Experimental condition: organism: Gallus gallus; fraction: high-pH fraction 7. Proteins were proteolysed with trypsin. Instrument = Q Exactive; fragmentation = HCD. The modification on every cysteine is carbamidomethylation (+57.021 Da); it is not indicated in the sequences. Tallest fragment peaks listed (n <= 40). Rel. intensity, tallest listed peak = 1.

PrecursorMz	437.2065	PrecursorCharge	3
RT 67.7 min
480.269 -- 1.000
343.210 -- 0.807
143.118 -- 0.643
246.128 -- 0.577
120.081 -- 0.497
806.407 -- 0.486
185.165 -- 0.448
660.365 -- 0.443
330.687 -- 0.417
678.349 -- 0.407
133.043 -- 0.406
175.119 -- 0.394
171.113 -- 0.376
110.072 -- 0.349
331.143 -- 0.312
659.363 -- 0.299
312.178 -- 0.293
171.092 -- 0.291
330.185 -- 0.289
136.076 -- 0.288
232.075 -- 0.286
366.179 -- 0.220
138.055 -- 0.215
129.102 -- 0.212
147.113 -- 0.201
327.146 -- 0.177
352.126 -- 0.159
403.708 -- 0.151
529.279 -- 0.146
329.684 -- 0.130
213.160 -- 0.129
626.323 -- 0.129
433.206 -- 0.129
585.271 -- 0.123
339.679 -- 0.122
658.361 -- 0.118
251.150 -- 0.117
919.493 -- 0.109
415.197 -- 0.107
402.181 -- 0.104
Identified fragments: 175.119 y1 +R, 312.178 y2 +H, 585.271 y5 +TGD, 415.197 y7²⁺ +PF, 110.072 H immonium, 120.081 F immonium, 136.076 Y immonium
Potential peptides: {"AM[Oxidation]VYPFTGDHR": "long shot, 30%"}
Precursor neutral mass: 1308.598 Da